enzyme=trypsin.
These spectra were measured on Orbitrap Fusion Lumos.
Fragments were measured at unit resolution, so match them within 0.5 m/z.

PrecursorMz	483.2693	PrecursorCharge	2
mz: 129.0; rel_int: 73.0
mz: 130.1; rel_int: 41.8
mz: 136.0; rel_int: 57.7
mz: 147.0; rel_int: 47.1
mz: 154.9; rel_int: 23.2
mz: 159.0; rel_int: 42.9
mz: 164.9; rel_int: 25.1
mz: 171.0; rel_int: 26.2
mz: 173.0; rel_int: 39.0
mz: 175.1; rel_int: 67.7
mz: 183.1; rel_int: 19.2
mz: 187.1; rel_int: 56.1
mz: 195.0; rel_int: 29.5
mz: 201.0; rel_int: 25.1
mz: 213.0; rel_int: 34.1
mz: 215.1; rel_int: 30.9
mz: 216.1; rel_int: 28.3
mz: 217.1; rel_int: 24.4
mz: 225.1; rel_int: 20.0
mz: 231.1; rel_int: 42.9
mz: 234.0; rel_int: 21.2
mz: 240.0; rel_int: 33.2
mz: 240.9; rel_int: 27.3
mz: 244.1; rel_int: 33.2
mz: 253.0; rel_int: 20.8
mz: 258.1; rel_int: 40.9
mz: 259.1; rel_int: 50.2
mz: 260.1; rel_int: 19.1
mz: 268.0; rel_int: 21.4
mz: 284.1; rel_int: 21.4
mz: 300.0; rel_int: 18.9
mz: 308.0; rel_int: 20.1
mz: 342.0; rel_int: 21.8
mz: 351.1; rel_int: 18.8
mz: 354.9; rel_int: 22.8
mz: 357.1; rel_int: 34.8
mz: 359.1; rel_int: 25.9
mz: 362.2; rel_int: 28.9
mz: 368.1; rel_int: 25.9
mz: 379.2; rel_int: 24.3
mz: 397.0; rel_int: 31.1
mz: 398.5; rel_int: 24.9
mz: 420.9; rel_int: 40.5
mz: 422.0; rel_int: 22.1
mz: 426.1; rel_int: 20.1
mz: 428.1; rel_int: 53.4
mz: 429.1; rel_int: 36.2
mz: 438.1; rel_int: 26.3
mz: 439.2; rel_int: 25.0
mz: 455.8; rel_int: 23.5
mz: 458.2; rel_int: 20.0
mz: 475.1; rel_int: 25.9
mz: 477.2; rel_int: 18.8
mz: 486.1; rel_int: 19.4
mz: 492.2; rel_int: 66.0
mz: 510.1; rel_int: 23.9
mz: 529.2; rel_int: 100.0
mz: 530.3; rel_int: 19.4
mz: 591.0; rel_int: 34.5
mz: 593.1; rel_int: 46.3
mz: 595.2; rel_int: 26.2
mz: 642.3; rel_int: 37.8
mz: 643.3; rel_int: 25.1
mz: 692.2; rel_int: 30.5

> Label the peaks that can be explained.
y1 +K	147.0
y2 +S	234.0
y3 +Y	397.0
y4 +L	510.1
b2 +EG	187.1
b4 +VA	357.1
y1-H2O	129.0
b3-H2O	268.0
b5-H2O	438.1
a2	159.0
a3	258.1
imm Y	136.0

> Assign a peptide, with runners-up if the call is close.
EGVAVLYSK
Certainty: fairly high
Next best: none found